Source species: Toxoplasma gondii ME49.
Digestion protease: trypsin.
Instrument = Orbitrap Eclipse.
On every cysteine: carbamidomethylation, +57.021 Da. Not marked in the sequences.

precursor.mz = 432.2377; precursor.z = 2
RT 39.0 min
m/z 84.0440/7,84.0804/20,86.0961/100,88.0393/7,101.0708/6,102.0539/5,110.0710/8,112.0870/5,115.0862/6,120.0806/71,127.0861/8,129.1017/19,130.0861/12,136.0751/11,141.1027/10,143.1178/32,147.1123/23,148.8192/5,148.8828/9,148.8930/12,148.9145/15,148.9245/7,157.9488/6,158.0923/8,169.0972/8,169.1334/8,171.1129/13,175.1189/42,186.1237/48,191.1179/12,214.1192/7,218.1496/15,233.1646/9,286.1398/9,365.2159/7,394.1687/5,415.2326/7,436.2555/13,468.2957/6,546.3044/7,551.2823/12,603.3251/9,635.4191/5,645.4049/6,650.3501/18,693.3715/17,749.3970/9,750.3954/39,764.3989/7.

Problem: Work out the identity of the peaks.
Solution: 147.11 (y1 +K), 218.15 (y2 +A), 365.22 (y3 +F), 436.26 (y4 +A), 551.28 (y5 +D), 650.35 (y6 +V), 214.12 (b2 +NV), 129.10 (y1-H2O), 130.09 (y1-NH3), 186.12 (a2), 286.14 (internal VDA), 84.08 (imm(K-NH3)), 88.04 (imm(D)), 120.08 (imm(F))

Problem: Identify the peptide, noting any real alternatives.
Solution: {"NVVDAFAK": "fairly high"}

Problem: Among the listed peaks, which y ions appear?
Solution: y1, y2, y3, y4, y5 and y6.